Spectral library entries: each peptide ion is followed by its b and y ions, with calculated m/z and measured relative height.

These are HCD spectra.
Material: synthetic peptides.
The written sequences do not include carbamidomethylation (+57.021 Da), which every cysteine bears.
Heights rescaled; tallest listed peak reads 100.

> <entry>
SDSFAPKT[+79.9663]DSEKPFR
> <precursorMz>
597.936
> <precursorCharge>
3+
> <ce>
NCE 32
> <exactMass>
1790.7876
|m/z (Th)|Height|annotation|
|:-:|:-:|:-:|
|175.1190|15|y1|
|203.0663|79|b2|
|290.0983|44|b3|
|382.2085|29|y6^2|
|419.2401|100|y3|
|547.3351|24|y4|
|642.8029|66|y10^2|
|678.3214|33|y11^2|
|763.4097|28|y6|
|795.3716|13|y13^2|
|878.4366|27|y7|

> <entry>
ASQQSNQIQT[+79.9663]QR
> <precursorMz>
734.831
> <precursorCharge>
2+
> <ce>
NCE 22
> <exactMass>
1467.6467
|m/z (Th)|Height|annotation|
|:-:|:-:|:-:|
|175.1190|53|y1|
|287.1350|15|b3|
|303.1775|36|y2|
|415.1936|52|b4|
|484.1915|100|y3|
|502.2256|25|b5|
|591.7668|38|y9^2|
|612.2501|97|y4|
|616.2686|12|b6|
|655.7961|69|y10^2|
|699.3121|17|y11^2|
|725.3342|77|y5|
|744.3271|39|b7|
|853.3928|18|y6|
|857.4112|62|b8|
|967.4357|61|y7|
|985.4697|66|b9|
|1054.4678|92|y8|
|1166.4838|8|b10|
|1182.5262|23|y9|
|1294.5424|12|b11|

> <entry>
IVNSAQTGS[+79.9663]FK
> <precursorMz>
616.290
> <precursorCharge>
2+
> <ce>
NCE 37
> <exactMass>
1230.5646
|m/z (Th)|Height|annotation|
|:-:|:-:|:-:|
|147.1128|64|y1|
|213.1598|100|b2|
|294.1812|28|y2|
|327.2027|24|b3|
|619.2487|20|y5|

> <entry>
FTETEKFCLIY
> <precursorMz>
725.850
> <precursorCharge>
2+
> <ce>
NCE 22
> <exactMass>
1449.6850
|m/z (Th)|Height|annotation|
|:-:|:-:|:-:|
|182.0812|34|y1|
|249.1234|16|b2|
|295.1652|29|y2|
|378.1660|5|b3|
|408.2493|4|y3|
|479.2137|3|b4|
|522.2288|14|b8^2|
|578.7708|54|b9^2|
|608.2562|15|b5|
|635.3128|26|b10^2|
|843.4433|6|y6|
|883.4196|6|b7|
|972.4859|6|y7|
|1043.4503|22|b8|
|1073.5336|12|y8|
|1156.5343|100|b9|
|1202.5762|20|y9|
|1269.6184|25|b10|